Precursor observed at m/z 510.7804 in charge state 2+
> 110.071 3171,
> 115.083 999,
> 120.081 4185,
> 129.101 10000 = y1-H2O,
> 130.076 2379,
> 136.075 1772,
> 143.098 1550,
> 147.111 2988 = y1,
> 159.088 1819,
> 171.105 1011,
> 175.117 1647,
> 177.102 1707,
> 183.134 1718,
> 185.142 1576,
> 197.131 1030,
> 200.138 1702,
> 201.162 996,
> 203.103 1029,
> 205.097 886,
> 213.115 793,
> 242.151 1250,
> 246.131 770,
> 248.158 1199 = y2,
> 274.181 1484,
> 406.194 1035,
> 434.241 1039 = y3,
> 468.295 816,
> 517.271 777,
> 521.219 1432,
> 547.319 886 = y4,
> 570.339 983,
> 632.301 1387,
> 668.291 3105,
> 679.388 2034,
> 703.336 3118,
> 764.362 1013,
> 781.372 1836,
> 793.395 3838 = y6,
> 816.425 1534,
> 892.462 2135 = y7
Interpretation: KVMDIWTK
Conf.: 0.99
Close rivals: none
Theoretical neutral mass: 1019.5474 Da; Mass error: -1.1 ppm; Explained intensity: 30%; Backbone bonds with an ion: 6 of 7; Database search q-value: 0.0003; Residues the ladder does not order: M3-D4

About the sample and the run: The protease used was trypsin.